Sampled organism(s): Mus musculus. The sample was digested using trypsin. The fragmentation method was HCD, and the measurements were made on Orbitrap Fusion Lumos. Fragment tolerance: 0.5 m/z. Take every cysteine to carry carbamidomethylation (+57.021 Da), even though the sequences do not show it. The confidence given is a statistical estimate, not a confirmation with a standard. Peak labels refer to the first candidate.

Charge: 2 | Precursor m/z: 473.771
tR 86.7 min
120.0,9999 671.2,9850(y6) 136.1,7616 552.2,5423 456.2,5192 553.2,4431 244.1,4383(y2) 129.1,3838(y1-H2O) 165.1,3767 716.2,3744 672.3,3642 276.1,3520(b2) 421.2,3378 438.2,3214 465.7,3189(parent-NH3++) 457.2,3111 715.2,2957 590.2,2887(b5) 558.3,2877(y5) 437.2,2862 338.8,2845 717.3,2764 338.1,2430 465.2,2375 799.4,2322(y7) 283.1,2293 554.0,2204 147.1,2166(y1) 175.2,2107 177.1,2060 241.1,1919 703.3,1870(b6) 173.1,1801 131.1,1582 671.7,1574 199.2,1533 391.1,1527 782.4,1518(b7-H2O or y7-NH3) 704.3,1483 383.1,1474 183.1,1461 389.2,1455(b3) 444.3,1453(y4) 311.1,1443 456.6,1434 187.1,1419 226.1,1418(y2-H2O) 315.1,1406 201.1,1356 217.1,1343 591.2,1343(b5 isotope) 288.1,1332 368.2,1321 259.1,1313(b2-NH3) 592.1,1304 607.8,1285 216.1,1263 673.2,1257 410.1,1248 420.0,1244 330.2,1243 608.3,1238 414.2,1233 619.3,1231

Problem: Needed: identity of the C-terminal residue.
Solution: Lysine (K)

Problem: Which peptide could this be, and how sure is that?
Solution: FQLNSLPK
How sure: secure
Also possible: none in contention

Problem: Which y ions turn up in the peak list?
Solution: y1, y2, y4, y5, y6 and y7.

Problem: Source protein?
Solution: Pleckstrin homology domain-containing family J member 1 (Plekhj1, Q9D240), residues 142 to 149.

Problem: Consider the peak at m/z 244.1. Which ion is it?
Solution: The identity of the m/z 244.1 peak is y2: the last 2 residues (PK), charge 1+.

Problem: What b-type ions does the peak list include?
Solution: b2, b3, b5 and b6.